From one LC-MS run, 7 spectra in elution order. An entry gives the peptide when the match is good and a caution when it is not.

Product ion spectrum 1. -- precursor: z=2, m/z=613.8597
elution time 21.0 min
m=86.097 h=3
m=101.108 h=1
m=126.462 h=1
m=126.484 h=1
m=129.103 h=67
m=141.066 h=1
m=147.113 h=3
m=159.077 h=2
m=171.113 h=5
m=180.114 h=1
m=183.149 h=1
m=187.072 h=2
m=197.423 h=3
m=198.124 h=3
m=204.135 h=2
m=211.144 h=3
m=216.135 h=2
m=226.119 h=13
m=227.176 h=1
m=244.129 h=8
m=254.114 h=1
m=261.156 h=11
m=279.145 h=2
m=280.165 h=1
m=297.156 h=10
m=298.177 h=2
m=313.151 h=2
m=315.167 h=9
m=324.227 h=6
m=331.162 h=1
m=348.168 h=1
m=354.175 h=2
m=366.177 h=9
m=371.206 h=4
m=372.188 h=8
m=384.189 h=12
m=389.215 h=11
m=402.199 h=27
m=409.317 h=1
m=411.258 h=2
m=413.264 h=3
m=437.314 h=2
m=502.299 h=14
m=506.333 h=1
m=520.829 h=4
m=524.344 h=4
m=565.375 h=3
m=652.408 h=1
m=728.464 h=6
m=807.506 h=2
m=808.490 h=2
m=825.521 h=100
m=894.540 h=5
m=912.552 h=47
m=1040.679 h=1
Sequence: ADKSPILLQGGK
Probability correct: 0.99
Neutral mass: 1225.705 Da
Order not shown by the fragments: A1-D2
Explained peaks:
ion	m/z
y8	825.521
y1-18	129.103
y9	912.552
b4	402.199
y5	502.299
b4-18	384.189
y4	389.215
y3	261.156
b3-18	297.156
b3	315.167
y3-17	244.129
y4-17	372.188
PIL internal	324.227
y7	728.464
y9-18	894.540
y10^2	520.829
y4-18	371.206
PILLQ internal	565.375
PI internal	211.144
y1	147.113
Imm-L/I	86.097
KS-18 internal	198.124
y8^2	413.264
SPI internal	298.177
y2	204.135
KS internal	216.135
PILL internal	437.314
a2	159.077
SPIL internal	411.258
y8-17	808.490
DKS-18 internal	313.151
b2	187.072
Imm-K	101.108
PI-28 internal	183.149
IL internal	227.176
DKS internal	331.162
SPI-18 internal	280.165

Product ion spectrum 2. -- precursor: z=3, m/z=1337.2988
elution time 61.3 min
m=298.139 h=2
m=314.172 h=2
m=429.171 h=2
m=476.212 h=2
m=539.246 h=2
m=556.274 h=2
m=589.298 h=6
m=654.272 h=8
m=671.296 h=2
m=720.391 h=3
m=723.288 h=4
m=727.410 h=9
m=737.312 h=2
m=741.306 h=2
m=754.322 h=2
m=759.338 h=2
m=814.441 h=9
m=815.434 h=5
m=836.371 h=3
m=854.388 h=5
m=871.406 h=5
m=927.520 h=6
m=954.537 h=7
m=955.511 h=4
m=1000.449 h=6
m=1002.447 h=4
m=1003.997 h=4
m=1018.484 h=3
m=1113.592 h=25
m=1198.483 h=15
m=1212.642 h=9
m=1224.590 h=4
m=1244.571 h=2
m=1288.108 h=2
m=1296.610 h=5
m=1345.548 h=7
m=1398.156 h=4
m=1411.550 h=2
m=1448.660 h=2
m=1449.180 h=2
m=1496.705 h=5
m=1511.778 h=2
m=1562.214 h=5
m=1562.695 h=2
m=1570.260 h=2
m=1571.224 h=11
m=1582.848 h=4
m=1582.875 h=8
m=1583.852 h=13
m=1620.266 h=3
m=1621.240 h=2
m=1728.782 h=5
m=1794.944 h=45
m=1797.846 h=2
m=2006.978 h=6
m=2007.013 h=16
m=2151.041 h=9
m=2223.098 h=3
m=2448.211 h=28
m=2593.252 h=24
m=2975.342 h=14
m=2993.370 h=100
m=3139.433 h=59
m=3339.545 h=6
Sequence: IEANQDTVFPTSDGSPEAGSPDPDAGNKVGEISPVEQVR
Probability correct: 0.90
Neutral mass: 4008.875 Da
Order not shown by the fragments: I1-A3, N4-Q5, T7-V8, P10-D13, G14-S15, P16-A18, G19-S20, P21-D22, P23-D24, A25-K28, G30-E31, P34-R39
Explained peaks:
ion	m/z
y31	3139.433
y17	1794.944
y24	2448.211
y10	1113.592
y19	2007.013
y30-17	2975.342
y6	727.410
y7	814.441
y21	2151.041
y11	1212.642
b6-17	654.272
y33	3339.545
y8	927.520
b8-17	854.388
y30^2	1496.705
b8	871.406
y26^2	1296.610
y15	1582.848
y19^2	1003.997
y24^2	1224.590
b9	1018.484
ANQD internal	429.171
b5	556.274
b7-18	754.322
b29^2	1449.180
y26-17^2	1288.108
b6	671.296
b15	1562.695
b5-17	539.246
PEA internal	298.139
y31^2	1570.260
b3	314.172

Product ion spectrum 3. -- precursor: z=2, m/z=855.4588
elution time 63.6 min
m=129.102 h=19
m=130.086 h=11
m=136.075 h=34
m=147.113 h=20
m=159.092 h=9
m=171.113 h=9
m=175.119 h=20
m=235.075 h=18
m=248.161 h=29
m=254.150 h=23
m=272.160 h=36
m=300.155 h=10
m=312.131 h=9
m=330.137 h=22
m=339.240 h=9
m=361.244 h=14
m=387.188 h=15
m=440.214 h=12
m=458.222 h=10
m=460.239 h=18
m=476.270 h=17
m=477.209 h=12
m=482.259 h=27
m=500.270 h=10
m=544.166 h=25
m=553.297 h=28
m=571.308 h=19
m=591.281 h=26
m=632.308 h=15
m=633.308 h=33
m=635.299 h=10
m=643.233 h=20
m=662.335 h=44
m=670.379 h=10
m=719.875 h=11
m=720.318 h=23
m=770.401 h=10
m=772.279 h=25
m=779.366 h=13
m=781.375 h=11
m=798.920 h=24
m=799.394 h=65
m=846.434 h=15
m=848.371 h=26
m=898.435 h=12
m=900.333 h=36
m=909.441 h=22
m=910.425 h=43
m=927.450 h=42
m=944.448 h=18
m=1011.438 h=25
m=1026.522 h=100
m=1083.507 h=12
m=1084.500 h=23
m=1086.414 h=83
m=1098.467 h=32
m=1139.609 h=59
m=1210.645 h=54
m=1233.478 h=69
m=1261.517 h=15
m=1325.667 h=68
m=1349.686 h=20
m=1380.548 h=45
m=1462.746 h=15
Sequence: IGTLDALVQHADDLTK
Probability correct: 0.99
Neutral mass: 1708.903 Da
Order not shown by the fragments: A11-D12
Explained peaks:
ion	m/z
y9	1026.522
y12	1325.667
y7	799.394
y10	1139.609
y11	1210.645
y6	662.335
y8-17	910.425
y8	927.450
b3	272.160
y2	248.161
b6-18	553.297
b5-18	482.259
y15^2	798.920
b3-18	254.150
y8-18	909.441
y1	147.113
b13	1349.686
y1-18	129.102
b6	571.308
y4	476.270
b14	1462.746
GTLD internal	387.188
y3	361.244
y1-17	130.086
y7-18	781.375
y13^2	719.875
y14^2	770.401
b5	500.270
LDA internal	300.155
b2	171.113

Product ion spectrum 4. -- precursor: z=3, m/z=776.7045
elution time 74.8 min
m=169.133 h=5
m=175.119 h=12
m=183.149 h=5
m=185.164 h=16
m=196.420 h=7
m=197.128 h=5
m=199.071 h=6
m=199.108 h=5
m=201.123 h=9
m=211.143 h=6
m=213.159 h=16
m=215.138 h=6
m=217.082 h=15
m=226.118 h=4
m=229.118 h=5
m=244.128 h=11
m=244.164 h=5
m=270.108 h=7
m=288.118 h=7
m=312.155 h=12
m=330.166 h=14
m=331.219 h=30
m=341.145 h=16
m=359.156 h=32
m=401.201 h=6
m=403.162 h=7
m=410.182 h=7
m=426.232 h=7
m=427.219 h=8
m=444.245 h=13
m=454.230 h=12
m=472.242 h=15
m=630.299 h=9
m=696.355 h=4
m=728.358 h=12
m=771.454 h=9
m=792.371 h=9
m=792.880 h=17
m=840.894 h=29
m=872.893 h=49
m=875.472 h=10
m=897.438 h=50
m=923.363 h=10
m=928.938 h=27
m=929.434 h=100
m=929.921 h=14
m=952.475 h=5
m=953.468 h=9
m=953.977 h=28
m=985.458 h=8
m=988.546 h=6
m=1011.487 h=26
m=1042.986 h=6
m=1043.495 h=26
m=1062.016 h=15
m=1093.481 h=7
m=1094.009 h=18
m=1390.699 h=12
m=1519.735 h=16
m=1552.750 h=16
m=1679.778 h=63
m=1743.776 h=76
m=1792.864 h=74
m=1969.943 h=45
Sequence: AATDILC[+57.0215]ELQVETFGSM[+15.9949]DRR
Probability correct: 0.90
Neutral mass: 2327.092 Da
Order not shown by the fragments: A1-T3, E8-E12, T13-D18
Explained peaks:
ion	m/z
y14	1743.776
y15-64	1792.864
y14-64	1679.778
y16	1969.943
b4	359.156
y2	331.219
y15^2	928.938
b4-18	341.145
b5	472.242
TDI internal	330.166
a5	444.245
y1	175.119
TDI-18 internal	312.155
y12-64	1390.699
b5-18	454.230
b3	244.128
y13^2	792.371
y8	985.458
LC[+57.0215]E internal	403.162
ATD internal	288.118
ATD-18 internal	270.108
ATDI internal	401.201
y17^2	1042.986
b3-18	226.118

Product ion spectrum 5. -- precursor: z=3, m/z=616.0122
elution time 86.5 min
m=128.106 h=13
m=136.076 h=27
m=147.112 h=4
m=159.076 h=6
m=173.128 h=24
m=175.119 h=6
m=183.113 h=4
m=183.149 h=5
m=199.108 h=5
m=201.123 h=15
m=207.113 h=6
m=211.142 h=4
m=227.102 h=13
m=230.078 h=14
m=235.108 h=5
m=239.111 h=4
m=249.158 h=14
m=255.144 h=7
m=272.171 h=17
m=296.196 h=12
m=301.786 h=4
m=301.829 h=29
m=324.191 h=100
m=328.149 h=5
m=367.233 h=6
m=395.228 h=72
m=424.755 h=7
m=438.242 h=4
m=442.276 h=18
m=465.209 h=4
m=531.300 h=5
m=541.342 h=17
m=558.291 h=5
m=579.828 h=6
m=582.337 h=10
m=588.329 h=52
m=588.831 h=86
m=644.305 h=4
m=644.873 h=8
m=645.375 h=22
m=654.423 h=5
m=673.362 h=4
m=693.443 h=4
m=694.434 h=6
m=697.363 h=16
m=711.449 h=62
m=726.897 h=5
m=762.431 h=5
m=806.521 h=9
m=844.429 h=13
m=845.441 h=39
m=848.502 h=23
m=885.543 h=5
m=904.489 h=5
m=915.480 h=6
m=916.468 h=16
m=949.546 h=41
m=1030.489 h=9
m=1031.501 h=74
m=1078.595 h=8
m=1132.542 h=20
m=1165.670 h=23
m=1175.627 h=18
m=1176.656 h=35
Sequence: [-17.0265]-QVLAYLPETHGIVGIPR
Probability correct: 0.99
Neutral mass: 1845.015 Da
Order not shown by the fragments: Q1-L3, G14-I15
Explained peaks:
ion	m/z
b3	324.191
b4	395.228
y7	711.449
y11^2	588.329
y9	949.546
Imm-Y	136.076
y8	848.502
y4	442.276
y2	272.171
y5	541.342
PE internal	227.102
a3	296.196
y12^2	644.873
y10	1078.595
y8^2	424.755
y2-17	255.144
a4	367.233
AY-28 internal	207.113
y1	175.119
PE-28 internal	199.108
PET internal	328.149
y6	654.423
LP-28 internal	183.149
AY internal	235.108
b5	558.291
PETH internal	465.209
a2	183.113
LP internal	211.142
TH internal	239.111

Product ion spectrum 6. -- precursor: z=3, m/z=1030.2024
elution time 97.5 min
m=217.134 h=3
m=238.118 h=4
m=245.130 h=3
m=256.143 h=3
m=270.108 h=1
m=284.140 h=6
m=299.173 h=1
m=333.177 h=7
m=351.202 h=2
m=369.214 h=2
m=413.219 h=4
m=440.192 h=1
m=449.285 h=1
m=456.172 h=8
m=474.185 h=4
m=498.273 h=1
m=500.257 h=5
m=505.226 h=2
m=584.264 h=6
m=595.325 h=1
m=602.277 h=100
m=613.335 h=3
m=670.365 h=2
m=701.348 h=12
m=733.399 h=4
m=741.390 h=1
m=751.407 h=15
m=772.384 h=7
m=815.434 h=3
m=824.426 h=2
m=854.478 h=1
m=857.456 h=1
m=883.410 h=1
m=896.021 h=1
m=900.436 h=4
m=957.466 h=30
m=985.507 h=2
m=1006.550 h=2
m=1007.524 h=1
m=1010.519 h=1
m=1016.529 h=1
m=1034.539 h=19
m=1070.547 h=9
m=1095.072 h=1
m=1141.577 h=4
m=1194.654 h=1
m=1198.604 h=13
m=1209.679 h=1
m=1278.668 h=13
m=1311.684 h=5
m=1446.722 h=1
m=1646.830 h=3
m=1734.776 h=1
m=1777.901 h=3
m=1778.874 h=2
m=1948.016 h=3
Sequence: VVLHSSQPWPFPASLMIGAIGQAVPGDGEK
Probability correct: 0.99
Neutral mass: 3087.585 Da
Order not shown by the fragments: V1-H4, S5-Q7, P8-W9, P10-F11, A13-M16, G26-D27, G28-K30
Explained peaks:
ion	m/z
y6	602.277
y10	957.466
b9	1034.539
b7	751.407
b11	1278.668
y13	1198.604
y7	701.348
y11	1070.547
PGDGE internal	456.172
y3	333.177
y8	772.384
y6-18	584.264
PW internal	284.140
y14	1311.684
PASLM internal	500.257
y9	900.436
b7-18	733.399
y12	1141.577
PFPA internal	413.219
b16	1777.901
b18	1948.016
PFPASL internal	613.335
b15-17^2	815.434
PF-28 internal	217.134
PF internal	245.130
PW-28 internal	256.143
a9	1006.550
y5	505.226
PASL internal	369.214
y9-17	883.410
IGQ internal	299.173
y18^2	857.456
b4	449.285
HSSQ internal	440.192
b9-18	1016.529
PGD internal	270.108
b21^2	1095.072

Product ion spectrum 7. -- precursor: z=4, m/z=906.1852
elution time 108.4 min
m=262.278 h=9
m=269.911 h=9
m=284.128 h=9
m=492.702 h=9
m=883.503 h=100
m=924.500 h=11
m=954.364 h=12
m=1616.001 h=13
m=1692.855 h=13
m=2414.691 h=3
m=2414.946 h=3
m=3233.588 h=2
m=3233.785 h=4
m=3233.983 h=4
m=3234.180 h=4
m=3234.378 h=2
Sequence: APDLPSPFNSQQGAQFEDTTEFMSLPVGLDNLR
Probability correct: 0.60
Neutral mass: 3620.712 Da
Explained peaks:
ion	m/z
y8	883.503
y15	1692.855
b3	284.128

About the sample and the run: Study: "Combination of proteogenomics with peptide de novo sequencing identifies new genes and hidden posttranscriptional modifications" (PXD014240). Source species: Sordaria macrospora. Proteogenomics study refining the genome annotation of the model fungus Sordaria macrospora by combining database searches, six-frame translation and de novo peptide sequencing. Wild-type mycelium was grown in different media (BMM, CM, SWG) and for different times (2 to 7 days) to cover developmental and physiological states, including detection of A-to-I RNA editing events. Sample details: strain: R19027 (wild type); genotype: wild type; genome: PRJNA391581; material: mycelium; time: 7 days; medium: BMM liquid medium; method: trypsin digestion, pH 8. Protein cleavage by trypsin.